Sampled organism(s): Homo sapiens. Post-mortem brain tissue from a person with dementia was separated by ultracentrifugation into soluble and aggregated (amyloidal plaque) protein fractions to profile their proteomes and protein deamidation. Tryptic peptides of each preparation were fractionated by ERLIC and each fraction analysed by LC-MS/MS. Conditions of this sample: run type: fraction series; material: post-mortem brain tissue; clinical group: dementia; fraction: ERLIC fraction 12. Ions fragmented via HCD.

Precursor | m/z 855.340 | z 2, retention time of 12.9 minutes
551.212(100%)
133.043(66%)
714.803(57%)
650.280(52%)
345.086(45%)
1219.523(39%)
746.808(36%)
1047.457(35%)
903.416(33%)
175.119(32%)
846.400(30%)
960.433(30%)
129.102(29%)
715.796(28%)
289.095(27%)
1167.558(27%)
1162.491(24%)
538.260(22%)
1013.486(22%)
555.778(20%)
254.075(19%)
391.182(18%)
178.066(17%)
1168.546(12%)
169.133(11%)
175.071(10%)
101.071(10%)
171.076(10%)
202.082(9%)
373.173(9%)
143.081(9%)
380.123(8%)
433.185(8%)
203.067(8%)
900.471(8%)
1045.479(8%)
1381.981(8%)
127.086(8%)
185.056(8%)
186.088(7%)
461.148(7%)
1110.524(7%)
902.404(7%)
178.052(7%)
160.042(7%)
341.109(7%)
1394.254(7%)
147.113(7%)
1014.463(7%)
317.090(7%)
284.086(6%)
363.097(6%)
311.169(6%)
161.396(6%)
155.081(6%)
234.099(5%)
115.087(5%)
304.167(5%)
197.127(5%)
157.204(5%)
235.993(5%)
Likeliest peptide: DSC[+57.0215]QGDSGGPVVC[+57.0215]N[+0.9840]GSL, 99%
Modifications: carbamidomethylation on C3, carbamidomethylation on C13 and deamidation on N14
Molecular formula: C65H104N20O30S2
Intensity explained: 52%
From protein: Kallikrein-5 (KLK5, Q9Y337)
Species: Homo sapiens
Precursor neutral mass: 1708.665 Da
Fragment assignments:
391.182 → y4
551.212 → y5
650.280 → y6
846.400 → y8
903.416 → y9
960.433 → y10
1162.491 → y12
1219.523 → y13
203.067 → b2
363.097 → b3
373.173 → y4-H2O
185.056 → b2-H2O
345.086 → b3-H2O
175.071 → a2
127.086 → internal GP-CO
155.081 → internal GP
169.133 → internal PV-CO
186.088 → internal QG
197.127 → internal PV
202.082 → internal SGG
289.095 → internal C[+57.0215]Q
311.169 → internal GGPV
101.071 → imm. Q
133.043 → imm. C(cam)